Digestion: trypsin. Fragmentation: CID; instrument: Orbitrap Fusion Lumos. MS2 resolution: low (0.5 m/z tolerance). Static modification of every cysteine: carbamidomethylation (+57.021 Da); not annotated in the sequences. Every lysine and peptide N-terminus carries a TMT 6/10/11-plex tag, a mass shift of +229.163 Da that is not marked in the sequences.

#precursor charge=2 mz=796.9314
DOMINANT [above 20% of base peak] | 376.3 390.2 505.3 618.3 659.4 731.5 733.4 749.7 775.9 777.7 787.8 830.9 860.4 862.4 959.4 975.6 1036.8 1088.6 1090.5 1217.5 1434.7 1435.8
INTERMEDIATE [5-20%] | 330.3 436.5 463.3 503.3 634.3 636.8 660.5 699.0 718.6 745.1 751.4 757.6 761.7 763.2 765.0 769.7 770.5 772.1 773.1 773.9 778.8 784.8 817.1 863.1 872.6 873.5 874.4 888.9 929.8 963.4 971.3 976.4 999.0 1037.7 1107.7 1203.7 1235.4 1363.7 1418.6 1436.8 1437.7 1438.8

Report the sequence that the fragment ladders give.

Precursor (2+) at m/z 796.9314: neutral mass 1591.848 Da.

The y series goes from the C-terminus, and its starting value is water plus a proton (19.018):
y1 376.3: +357.3 = K(+229.16)
y2 505.3: +129.0 = E
y3 634.3: +129.0 = E
y4 733.4: +99.1 = V
y5 862.4: +129.0 = E
y6 975.6: +113.2 = L/I
y7 1090.5: +114.9 = D
y8 1203.7: +113.2 = L/I
Difference between MH+ and the last y ion: 389.2 = C(+57.02) with the terminal +229.16

Take a proton (1.007) as the start and read the b series from the N-terminus:
b1 390.2: +389.2 = C(+57.02) with the terminal +229.16
b2 503.3: +113.1 = L/I
b3 618.3: +115.0 = D
b4 731.5: +113.2 = L/I
b5 860.4: +128.9 = E
b6 959.4: +99.0 = V
b7 1088.6: +129.2 = E
b8 1217.5: +128.9 = E
Last b ion to whole peptide (MH+, less water): 357.3 = K(+229.16)

Sequence matched: CIDLEVEEK (theoretical mass 1591.853 Da). Note that the steps do not separate L from I.

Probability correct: 0.99
Fragment matches: 376.3 y1 +K | 505.3 y2 +E | 634.3 y3 +E | 733.4 y4 +V | 862.4 y5 +E | 975.6 y6 +L | 1090.5 y7 +D | 1203.7 y8 +I | 390.2 b1 +C | 503.3 b2 +I | 618.3 b3 +D | 731.5 b4 +L | 860.4 b5 +E | 959.4 b6 +V | 1088.6 b7 +E | 1217.5 b8 +E | 787.8 p-18(2+) | 976.4 y6 M+1